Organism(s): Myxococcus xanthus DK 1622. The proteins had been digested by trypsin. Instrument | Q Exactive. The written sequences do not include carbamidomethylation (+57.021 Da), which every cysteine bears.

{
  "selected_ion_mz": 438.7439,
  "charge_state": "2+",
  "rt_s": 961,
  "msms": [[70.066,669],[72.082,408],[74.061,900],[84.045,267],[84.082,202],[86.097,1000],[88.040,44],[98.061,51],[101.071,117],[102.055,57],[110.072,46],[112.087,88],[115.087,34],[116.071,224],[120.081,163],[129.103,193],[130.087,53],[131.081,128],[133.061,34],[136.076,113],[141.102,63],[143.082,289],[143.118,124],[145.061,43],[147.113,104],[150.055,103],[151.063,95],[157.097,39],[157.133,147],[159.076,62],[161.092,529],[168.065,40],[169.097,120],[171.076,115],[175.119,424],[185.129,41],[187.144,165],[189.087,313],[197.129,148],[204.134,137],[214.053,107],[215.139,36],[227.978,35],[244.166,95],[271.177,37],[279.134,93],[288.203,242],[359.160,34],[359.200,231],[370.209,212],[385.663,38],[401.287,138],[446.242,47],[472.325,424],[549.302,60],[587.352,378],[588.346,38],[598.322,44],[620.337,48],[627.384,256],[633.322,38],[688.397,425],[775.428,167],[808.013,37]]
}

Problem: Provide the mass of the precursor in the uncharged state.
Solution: Taking the proton mass 1.00728 off the m/z and then multiplying by 2 gives 875.473 Da.

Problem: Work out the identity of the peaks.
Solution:
74.06	a1
86.10	imm. L/I
88.04	imm. D
112.09	imm. R-NH3
157.13	int AI-CO
161.09	a2
171.08	b2-H2O
175.12	y1
185.13	int AI
189.09	b2
271.18	y2-NH3
288.20	y2
401.29	y3
472.33	y4
587.35	y5
688.40	y6
775.43	y7

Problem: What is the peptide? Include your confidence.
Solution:
  TSTDAIIR	99%

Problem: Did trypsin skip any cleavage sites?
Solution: Count: 0.

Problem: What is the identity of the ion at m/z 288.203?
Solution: Identity of m/z 288.203: y2 - the last 2 residues (IR), charge 1+.